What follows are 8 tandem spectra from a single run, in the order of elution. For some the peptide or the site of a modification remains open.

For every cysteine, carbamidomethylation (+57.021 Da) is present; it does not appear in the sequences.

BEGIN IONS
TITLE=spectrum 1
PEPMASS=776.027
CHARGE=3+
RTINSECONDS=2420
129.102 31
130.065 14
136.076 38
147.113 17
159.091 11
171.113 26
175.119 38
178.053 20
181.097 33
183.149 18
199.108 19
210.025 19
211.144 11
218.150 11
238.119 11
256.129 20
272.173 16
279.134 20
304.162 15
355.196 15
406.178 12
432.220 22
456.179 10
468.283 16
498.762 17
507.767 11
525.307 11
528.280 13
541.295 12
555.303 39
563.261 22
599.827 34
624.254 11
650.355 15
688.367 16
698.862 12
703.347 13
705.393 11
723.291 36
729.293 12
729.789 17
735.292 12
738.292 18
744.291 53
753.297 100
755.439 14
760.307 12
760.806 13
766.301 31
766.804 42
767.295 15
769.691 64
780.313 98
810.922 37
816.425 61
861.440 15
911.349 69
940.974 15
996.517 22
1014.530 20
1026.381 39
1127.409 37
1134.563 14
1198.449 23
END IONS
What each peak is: y1+ +R = 175.119 | y2+ +E = 304.162 | y3+ +Q = 432.220 | y4+ +M = 563.261 | y5+ +C = 723.291 | y6+ +G = 780.313 | y7+ +M = 911.349 | y7++ = 456.179 | y8+ +D = 1026.381 | b2+ +IP = 211.144 | b5+ +SAV = 468.283 | b6+ +G = 525.307 | b7+ +Y = 688.367 | b8+ +Q = 816.425 | b10+ +PT = 1014.530 | b10-H2O+ = 996.517 | a2+ = 183.149 | p-H2O+++ = 769.691 | int(AV) = 171.113 | int(PT-H2O) = 181.097 | int(PT) = 199.108 | int(PSA-H2O) = 238.119 | int(PSA) = 256.129 | int(PSAV) = 355.196 | immonium Y = 136.076
Sequences that fit:
  IPSAVGYQPTLATDMGCMQER as its M+1 isotope	near certain, 98%
Protein match: ATP synthase F(1) complex catalytic subunit beta, mitochondrial (atp5f1b, Q55CS9)
Organism: Dictyostelium discoideum
Stretches of unproven order: I1-P2, S3-V5, P9-T10, L11-T13

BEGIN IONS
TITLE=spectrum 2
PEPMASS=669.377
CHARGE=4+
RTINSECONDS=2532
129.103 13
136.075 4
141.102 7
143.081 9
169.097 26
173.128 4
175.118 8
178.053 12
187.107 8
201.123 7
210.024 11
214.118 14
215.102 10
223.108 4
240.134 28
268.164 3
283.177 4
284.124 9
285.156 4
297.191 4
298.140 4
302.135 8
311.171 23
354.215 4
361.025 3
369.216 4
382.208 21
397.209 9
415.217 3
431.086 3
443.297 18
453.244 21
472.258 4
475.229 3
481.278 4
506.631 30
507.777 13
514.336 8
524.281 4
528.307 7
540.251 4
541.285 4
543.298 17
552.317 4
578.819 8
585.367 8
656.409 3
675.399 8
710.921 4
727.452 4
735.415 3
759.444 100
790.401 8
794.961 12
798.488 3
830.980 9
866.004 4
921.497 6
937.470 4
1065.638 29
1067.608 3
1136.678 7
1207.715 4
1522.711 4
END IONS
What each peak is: y4+ = 443.297 | y5+ +A = 514.336 | y6+ +A = 585.367 | y7+ +A = 656.409 | y8+ +A = 727.452 | y9+ +A = 798.488 | y12+ +PVA = 1065.638 | y13+ +A = 1136.678 | y14+ +A = 1207.715 | y16++ +AA = 675.399 | y17++ +A = 710.921 | y18++ +P = 759.444 | y18+++ = 506.631 | y19++ +A = 794.961 | y21++ +AA = 866.004 | b2+ +VD = 215.102 | b3+ +S = 302.135 | b4+ +I = 415.217 | b5+ +L = 528.307 | y1-H2O+ = 129.103 | b3-H2O+ = 284.124 | b4-H2O+ = 397.209 | a2+ = 187.107 | int(AP-CO) = 141.102 | int(AA) = 143.081 | int(AP) = 169.097 | int(SI-CO) = 173.128 | int(SI) = 201.123 | int(AAA) = 214.118 | int(AAP) = 240.134 | int(APV) = 268.164 | int(AAAA) = 285.156 | int(PAK) = 297.191 | int(AAAP) = 311.171 | int(PAAAA) = 382.208 | int(PAAAAA) = 453.244 | int(PVAAAA) = 481.278
Sequences that fit:
  VDSILSVSAAAAAPAAAAAPVAAAAAAPAKK as its M+1 isotope	near certain, 99%
Protein match: 60S acidic ribosomal protein P1 beta (rplp1B, Q54JK3)
Organism: Dictyostelium discoideum
Stretches of unproven order: V1-D2, S6-A10, P20-A22, P28-K31

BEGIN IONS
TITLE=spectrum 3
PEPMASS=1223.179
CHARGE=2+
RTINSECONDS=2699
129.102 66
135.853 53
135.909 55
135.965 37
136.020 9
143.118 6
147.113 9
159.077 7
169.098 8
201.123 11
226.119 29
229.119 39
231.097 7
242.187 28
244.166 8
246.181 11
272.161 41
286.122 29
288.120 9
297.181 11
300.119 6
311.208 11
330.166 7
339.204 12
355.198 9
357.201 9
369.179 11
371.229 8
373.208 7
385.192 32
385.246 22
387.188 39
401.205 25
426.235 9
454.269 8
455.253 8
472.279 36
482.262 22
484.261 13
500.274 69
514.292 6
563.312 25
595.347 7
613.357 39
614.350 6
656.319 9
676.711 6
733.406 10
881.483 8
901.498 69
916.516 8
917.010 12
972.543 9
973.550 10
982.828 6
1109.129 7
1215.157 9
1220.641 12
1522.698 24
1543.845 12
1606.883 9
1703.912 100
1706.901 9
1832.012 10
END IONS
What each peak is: y1+ +K = 147.113 | y2+ +V = 246.181 | y5+ +STE = 563.312 | y7+ +GL = 733.406 | y9+ +PA = 901.498 | y10+ +A = 972.543 | y12+ +TF = 1220.641 | y16+ = 1606.883 | y17+ +P = 1703.912 | y18+ +K = 1832.012 | y18++ = 916.516 | b2+ +VE = 229.119 | b3+ +T = 330.166 | b4+ +G = 387.188 | b5+ +I = 500.274 | b6+ +I = 613.357 | b15+ = 1543.845 | y1-H2O+ = 129.102 | b4-H2O+ = 369.179 | b5-H2O+ = 482.262 | b6-H2O+ = 595.347 | a2+ = 201.123 | a5+ = 472.279 | int(TG) = 159.077 | int(AP) = 169.098 | int(PAG) = 226.119 | int(ET) = 231.097 | int(IK) = 242.187 | int(TGI) = 272.161 | int(PGM) = 286.122 | int(ETG) = 288.120 | int(PAGL) = 339.204 | int(PGMV) = 385.192 | int(TGII) = 385.246 | int(ETGI) = 401.205 | int(PAGLS) = 426.235 | int(PGMVV) = 484.261 | y18++ isotope = 917.010 | y10+ isotope = 973.550
Sequences that fit:
  VETGIIKPGMVVTFAPAGLSTEVK as its M+1 isotope	near certain, 99%
Stretches of unproven order: V1-E2, G9-V12, T13-F14, P16-A17, G18-L19, S20-E22

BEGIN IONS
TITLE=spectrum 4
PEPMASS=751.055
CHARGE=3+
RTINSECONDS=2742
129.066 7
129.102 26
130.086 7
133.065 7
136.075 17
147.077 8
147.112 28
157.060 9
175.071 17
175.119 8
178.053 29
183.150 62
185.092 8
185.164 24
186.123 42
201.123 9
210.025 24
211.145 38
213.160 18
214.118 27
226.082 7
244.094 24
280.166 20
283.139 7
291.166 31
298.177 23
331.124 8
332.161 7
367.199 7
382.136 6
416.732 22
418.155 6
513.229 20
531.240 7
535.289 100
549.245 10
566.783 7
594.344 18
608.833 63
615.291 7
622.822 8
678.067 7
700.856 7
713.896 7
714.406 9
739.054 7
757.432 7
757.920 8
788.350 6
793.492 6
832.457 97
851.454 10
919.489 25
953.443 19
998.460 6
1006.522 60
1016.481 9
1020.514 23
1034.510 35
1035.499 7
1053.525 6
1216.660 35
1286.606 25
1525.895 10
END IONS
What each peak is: y1+ +K = 147.112 | y3+ +SG = 291.166 | y5+ +PF = 535.289 | y8+ +PSL = 832.457 | y8++ = 416.732 | y9+ +S = 919.489 | y10+ +S = 1006.522 | y12+ +PL = 1216.660 | y12++ = 608.833 | y14++ +PL = 713.896 | y17++ +STS = 851.454 | b2+ +SS = 175.071 | b6+ = 549.245 | b11+ = 1034.510 | y1-H2O+ = 129.102 | y1-NH3+ = 130.086 | y2-H2O+ = 186.123 | b2-H2O+ = 157.060 | b3-H2O+ = 244.094 | b4-H2O+ = 331.124 | b5-H2O+ = 418.155 | b6-H2O+ = 531.240 | b11-H2O+ = 1016.481 | a2+ = 147.077 | int(PL-CO) = 183.150 | int(SP) = 185.092 | int(SL) = 201.123 | int(PL) = 211.145 | int(SPL-H2O) = 280.166 | int(SPL) = 298.177 | int(PFS) = 332.161
Sequences that fit:
  SSSSSLSTSPLPLSSPSLPFSGK as its M+1 isotope	very likely, 90%
Protein match: Uncharacterized protein (DDB_G0267804, Q55G58)
Organism: Dictyostelium discoideum
Stretches of unproven order: S3-L6, S7-S9, P10-L11, P12-L13, P16-L18, P19-F20, S21-G22

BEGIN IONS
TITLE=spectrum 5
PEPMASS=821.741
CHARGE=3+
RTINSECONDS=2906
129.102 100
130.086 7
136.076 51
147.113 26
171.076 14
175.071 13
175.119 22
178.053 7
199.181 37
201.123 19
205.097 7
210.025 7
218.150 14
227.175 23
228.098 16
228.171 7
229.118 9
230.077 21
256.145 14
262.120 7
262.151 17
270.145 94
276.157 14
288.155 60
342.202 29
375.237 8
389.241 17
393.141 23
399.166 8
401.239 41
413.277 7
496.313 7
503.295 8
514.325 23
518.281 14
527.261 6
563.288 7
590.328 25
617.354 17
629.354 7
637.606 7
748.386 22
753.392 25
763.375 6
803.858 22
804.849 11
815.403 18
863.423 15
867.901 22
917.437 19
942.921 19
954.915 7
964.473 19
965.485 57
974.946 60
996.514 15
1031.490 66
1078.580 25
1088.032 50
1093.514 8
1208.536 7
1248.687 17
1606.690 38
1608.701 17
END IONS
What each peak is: y1+ +K = 147.113 | y2+ +E = 276.157 | y3+ +L = 389.241 | y4+ +E = 518.281 | y5+ +V = 617.354 | y6+ +M = 748.386 | y7+ +D = 863.423 | y8+ +T = 964.473 | y9+ +E = 1093.514 | y10+ +D = 1208.536 | y13+ +PWD = 1606.690 | y13++ = 803.858 | y14++ +K = 867.901 | y15++ +V = 917.437 | y16++ +D = 974.946 | y17++ +L = 1031.490 | y18++ +L = 1088.032 | b2+ +SS = 175.071 | b3+ +I = 288.155 | b4+ +L = 401.239 | b5+ +L = 514.325 | b6+ +D = 629.354 | y1-H2O+ = 129.102 | y1-NH3+ = 130.086 | b3-H2O+ = 270.145 | b5-H2O+ = 496.313 | p-H2O+++ = 815.403 | int(IL-CO) = 199.181 | int(SI) = 201.123 | int(IL) = 227.175 | int(VK) = 228.171 | int(LD) = 229.118 | int(LLD) = 342.202 | int(PWD) = 399.166 | int(KPWD) = 527.261 | y8+ isotope = 965.485
Sequences that fit:
  SSILLDVKPWDDETDMVELEK as its M+1 isotope	near certain, 99%
Protein match: Elongation factor 1-beta (efa1B, Q9GRF8)
Organism: Dictyostelium discoideum
Stretches of unproven order: P9-D11

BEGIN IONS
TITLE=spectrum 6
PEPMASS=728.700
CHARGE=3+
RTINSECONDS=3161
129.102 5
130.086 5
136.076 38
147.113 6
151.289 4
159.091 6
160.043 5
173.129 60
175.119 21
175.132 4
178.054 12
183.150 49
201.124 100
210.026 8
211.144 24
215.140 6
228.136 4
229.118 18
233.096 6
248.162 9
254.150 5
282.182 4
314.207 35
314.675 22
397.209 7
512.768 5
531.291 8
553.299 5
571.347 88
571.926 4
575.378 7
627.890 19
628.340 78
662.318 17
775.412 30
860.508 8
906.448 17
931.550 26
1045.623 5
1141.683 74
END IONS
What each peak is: y1+ +R = 175.119 | y5+ = 531.291 | y6+ +P = 628.340 | y6++ = 314.675 | y7+ +F = 775.412 | y8+ +M = 906.448 | b2+ +DL = 229.118 | b6+ = 662.318 | a2+ = 201.124 | int(TM) = 233.096 | immonium Y = 136.076
Sequences that fit:
  DLYGNVVLSGGTTMFPGIADR as its M+1 isotope	likely, 80%
  DLYGNVLLSGGSTMFPGIADR as its M+1 isotope	long shot, 10%
Different peptides fit this precursor.

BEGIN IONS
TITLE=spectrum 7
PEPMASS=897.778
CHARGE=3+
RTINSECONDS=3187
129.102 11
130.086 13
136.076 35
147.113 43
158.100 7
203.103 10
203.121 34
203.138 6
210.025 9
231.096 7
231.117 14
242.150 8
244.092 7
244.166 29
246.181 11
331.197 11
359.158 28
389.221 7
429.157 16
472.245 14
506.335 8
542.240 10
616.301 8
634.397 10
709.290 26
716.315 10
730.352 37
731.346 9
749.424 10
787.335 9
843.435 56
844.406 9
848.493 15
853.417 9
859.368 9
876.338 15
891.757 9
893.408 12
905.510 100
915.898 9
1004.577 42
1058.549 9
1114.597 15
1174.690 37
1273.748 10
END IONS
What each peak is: y1+ +K = 147.113 | y2+ +V = 246.181 | y4+ +FL = 506.335 | y5+ +Q = 634.397 | y6+ +D = 749.424 | y7+ +V = 848.493 | y8+ +G = 905.510 | y9+ +V = 1004.577 | y11+ +GL = 1174.690 | y12+ +V = 1273.748 | b2+ +TE = 231.096 | b3+ +Q = 359.158 | b4+ +I = 472.245 | b6+ +ED = 716.315 | b7+ +C = 876.338 | y1-H2O+ = 129.102 | y1-NH3+ = 130.086 | a2+ = 203.103 | p-NH3+++ = 891.757 | int(QI) = 242.150 | int(DQ) = 244.092 | int(QFL) = 389.221 | int(PCGN) = 429.157 | int(PCGNI) = 542.240
Sequences that fit:
  TEQIEDCPCGNIVGLVGVDQFLVK as its M+1 isotope	near certain, 99%
Protein match: Elongation factor 2 (efbA, P15112)
Organism: Dictyostelium discoideum
Stretches of unproven order: T1-E2, E5-D6, P8-I12, G14-L15, F21-L22

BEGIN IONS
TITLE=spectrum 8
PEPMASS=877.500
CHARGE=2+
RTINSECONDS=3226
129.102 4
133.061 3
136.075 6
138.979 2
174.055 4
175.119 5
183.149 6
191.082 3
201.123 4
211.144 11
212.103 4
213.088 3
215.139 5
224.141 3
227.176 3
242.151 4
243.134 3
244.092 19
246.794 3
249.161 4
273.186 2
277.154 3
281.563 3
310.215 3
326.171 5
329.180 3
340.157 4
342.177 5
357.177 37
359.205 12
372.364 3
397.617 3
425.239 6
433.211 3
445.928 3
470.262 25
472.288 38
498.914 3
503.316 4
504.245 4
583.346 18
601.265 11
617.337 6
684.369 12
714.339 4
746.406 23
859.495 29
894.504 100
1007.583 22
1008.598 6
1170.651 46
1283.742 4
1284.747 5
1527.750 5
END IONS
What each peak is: y1+ +R = 175.119 | y3+ +PS = 359.205 | y4+ +L = 472.288 | y6+ +PD = 684.369 | y8+ +PL = 894.504 | y9+ +I = 1007.583 | y10+ +Y = 1170.651 | y11+ +I = 1283.742 | b3+ +LDQ = 357.177 | b4+ +L = 470.262 | b5+ +I = 583.346 | b6+ +Y = 746.406 | b7+ +I = 859.495 | y3-NH3+ = 342.177 | a2+ = 201.123 | a3+ = 329.180 | int(IP-CO) = 183.149 | int(IP) = 211.144 | int(PD) = 213.088 | int(LI) = 227.176 | int(QL) = 242.151 | int(DQ) = 244.092 | int(IY-CO) = 249.161 | int(IY) = 277.154 | int(LPD) = 326.171 | immonium Y = 136.075 | y11+ isotope = 1284.747
Sequences that fit:
  LDQLIYIPLPDLPSR as its M+1 isotope	near certain, 99%
Protein match: Cell division cycle protein 48 (cdcD, P90532)
Organism: Dictyostelium discoideum
Stretches of unproven order: L1-Q3, P8-L9, P10-D11, P13-S14

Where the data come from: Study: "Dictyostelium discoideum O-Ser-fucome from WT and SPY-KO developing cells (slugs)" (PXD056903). The specimen is from Dictyostelium discoideum. O-fucosylated proteins of Dictyostelium discoideum slugs were captured by immunoprecipitation with anti-O-Ser-fucose antibodies. Wild-type AX3 was compared with a spy knockout lacking the O-fucosyltransferase, using three biological replicates with three technical replicates each. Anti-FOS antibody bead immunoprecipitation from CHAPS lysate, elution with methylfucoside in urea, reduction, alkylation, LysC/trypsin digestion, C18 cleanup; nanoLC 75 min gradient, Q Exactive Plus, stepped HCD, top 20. Recorded for this sample: strain: AX3; genotype: wild type; treatment: immunoprecipitation with anti-O-Ser-fucose antibody; extract: anti-FOS immunoprecipitate. Cleavage enzyme: trypsin. These are HCD spectra acquired on Q Exactive Plus.